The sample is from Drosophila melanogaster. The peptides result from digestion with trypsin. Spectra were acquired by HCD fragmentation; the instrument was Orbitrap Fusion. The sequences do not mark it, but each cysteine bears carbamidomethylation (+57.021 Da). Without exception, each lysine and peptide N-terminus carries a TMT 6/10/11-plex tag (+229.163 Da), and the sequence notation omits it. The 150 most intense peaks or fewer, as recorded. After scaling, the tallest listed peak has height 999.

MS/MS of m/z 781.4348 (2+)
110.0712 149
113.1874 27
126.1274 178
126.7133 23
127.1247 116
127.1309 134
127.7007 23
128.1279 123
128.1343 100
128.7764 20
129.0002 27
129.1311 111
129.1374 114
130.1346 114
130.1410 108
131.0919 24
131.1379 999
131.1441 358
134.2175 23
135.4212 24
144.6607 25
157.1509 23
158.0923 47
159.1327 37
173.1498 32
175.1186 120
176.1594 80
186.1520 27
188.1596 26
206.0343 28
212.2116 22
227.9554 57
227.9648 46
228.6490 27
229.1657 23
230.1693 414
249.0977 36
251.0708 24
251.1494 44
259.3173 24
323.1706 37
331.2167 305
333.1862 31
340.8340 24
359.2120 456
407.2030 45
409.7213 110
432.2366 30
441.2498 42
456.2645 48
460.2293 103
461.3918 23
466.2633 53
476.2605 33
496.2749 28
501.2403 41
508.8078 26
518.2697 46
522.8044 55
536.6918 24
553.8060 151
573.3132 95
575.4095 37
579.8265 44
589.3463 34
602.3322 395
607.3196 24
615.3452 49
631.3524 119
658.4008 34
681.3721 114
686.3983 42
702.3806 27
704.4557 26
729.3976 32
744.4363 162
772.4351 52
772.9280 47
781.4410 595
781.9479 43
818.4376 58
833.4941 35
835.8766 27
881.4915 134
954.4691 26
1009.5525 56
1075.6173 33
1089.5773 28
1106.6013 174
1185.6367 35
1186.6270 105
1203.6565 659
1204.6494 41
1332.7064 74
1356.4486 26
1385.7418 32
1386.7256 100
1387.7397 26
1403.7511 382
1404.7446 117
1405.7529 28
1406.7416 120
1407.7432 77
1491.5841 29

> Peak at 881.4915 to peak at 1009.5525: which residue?
Spacing 128.0610 -> glutamine (Q), residue mass 128.0586.

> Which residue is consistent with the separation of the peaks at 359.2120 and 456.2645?
Gap 97.0525: proline (P), residue mass 97.0528.

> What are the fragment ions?
131.1379 is tag reporter, 1203.6565 is y(11), 359.2120 is b(1), 230.1693 is tag ion, 602.3322 is y(11)++, 131.1441 is tag reporter, 331.2167 is a(1), 126.1274 is tag reporter, 1106.6013 is y(10), 744.4363 is y(7), 553.8060 is y(10)++, 110.0712 is immonium H, 881.4915 is y(8), 127.1309 is tag reporter, 128.1279 is tag reporter, 175.1186 is y(1), 631.3524 is y(6), 127.1247 is tag reporter, 130.1346 is tag reporter, 681.3721 is b(4), 129.1374 is tag reporter, 129.1311 is tag reporter, 130.1410 is tag reporter, 1186.6270 is y(11)-NH3, 460.2293 is internal-PPQH, 128.1343 is tag reporter, 573.3132 is internal-PPQHL, 818.4376 is b(5), 1009.5525 is y(9), 522.8044 is b(7)++, 466.2633 is b(6)++, 772.4351 is precursor-H2O++, 615.3452 is b(9)++, 456.2645 is b(2), 158.0923 is y(1)-NH3, 518.2697 is y(5), 251.1494 is internal-HL, 579.8265 is b(8)++, 686.3983 is internal-PPQHLI, 441.2498 is y(8)++, 1204.6494 is y(11) M+1, 501.2403 is y(5)-NH3, 323.1706 is internal-PPQ, 1185.6367 is y(11)-H2O, 589.3463 is internal-PQHLI, 476.2605 is internal-PQHL, 333.1862 is y(3), 496.2749 is y(9)-H2O++, 1089.5773 is y(10)-NH3

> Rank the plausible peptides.
EPPQHLINAASR 99%

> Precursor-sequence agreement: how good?
The calculated m/z comes out at 781.4360, for an error of -1.6 ppm.

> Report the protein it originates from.
Rhea, isoform B (rhea, Q9VSL8), residues 648 to 659.

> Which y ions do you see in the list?
y1, y3, y5, y6, y7, y8, y9, y10 and y11.

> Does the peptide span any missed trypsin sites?
No missed sites.